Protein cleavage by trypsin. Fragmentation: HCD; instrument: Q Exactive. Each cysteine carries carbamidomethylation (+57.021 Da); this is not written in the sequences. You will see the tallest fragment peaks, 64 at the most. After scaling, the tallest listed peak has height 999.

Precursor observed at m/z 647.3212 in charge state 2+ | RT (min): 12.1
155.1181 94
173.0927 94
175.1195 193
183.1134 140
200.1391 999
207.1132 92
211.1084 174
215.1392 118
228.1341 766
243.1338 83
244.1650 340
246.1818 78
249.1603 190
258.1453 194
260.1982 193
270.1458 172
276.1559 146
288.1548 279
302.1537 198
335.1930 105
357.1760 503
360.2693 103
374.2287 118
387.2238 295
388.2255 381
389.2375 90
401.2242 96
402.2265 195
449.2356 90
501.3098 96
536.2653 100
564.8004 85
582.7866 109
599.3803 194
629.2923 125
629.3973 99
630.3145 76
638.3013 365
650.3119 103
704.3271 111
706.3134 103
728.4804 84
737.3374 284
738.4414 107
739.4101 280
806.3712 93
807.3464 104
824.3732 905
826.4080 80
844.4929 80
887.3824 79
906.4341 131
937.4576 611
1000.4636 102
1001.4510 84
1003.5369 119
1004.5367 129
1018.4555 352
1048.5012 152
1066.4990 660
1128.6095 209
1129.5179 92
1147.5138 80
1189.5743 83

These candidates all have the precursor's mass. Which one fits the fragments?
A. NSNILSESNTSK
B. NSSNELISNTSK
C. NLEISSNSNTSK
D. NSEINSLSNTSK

Result: C, NLEISSNSNTSK. Tally of matched b and y ions: 4 for A, 4 for B, 11 for C and 4 for D.

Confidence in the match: strong
Peak labels: 200.1391 is a2 | 824.3732 is y8 | 228.1341 is b2 | 1066.4990 is y10 | 937.4576 is y9 | 357.1760 is b3 | 737.3374 is y7 | 288.1548 is int. ISS | 211.1084 is b2-NH3 | 270.1458 is int. ISS-H2O | 1048.5012 is y10-H2O | 215.1392 is int. LE-CO | 335.1930 is y3 | 807.3464 is y8-NH3 | 650.3119 is y6 | 536.2653 is y5 | 806.3712 is y8-H2O | 1129.5179 is b11-H2O | 449.2356 is y4 | 243.1338 is int. LE | 1147.5138 is b11